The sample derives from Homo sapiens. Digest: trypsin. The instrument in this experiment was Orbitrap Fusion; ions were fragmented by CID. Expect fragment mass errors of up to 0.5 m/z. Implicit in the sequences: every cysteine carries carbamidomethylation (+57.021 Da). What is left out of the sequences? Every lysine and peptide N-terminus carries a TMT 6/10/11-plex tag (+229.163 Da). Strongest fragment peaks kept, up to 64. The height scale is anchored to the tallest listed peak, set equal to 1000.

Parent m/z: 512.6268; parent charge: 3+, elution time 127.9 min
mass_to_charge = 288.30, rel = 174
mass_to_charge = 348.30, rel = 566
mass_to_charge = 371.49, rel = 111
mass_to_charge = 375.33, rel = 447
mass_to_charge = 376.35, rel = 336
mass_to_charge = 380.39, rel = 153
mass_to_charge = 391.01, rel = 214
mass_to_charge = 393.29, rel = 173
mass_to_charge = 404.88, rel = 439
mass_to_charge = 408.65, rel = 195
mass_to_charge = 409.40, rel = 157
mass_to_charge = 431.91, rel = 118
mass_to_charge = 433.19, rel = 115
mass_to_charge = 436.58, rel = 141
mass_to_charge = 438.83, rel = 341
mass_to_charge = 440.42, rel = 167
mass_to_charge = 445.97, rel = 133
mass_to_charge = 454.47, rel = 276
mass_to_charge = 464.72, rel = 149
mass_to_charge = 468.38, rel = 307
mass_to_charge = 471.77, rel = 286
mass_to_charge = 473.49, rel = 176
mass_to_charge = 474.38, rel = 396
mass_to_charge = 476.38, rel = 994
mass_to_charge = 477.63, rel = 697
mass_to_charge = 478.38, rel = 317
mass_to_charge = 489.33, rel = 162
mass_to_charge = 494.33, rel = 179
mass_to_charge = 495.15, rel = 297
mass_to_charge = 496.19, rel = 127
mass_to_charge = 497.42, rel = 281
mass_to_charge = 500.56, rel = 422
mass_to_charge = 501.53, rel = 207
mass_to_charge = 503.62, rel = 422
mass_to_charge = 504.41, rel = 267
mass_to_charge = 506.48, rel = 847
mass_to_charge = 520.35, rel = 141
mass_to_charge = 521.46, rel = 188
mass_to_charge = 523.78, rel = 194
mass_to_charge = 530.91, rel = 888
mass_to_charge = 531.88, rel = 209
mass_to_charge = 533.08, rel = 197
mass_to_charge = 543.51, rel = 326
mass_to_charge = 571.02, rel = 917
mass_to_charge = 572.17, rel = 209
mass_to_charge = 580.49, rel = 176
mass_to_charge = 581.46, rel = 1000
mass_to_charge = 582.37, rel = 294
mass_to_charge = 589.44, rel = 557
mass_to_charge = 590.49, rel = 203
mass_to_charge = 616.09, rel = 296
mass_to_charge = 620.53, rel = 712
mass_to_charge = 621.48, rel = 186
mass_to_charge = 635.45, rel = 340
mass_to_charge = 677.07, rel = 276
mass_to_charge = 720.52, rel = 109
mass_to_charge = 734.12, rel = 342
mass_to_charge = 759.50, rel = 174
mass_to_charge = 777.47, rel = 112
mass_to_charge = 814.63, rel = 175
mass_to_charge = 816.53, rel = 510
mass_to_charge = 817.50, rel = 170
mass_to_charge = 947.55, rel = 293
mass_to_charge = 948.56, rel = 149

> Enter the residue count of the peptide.
Number of residues: 12.

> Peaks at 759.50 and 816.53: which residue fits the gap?
The two peaks differ by 57.03; this matches glycine (G), residue mass 57.02.

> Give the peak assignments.
288.30 y2 +LR
375.33 y3 +S
476.38 y4 +T
589.44 y5 +L
720.52 y6 +M
777.47 y7 +G
497.42 y9++ +SE
543.51 b3 +TLV
759.50 b5 +SE
816.53 b6 +G
947.55 b7 +M
474.38 b7++
530.91 b8++ +L
581.46 b9++ +T
616.09 b10-H2O++
590.49 y5 13C
817.50 b6 13C
948.56 b7 13C

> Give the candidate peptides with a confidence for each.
{"TLVSEGMLTSLR": 0.99}

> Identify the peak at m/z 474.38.
Peak m/z 474.38 -> b7++: the first 7 residues (TLVSEGM), charge 2+.

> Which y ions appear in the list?
y2, y3, y4, y5, y6, y7 and y9.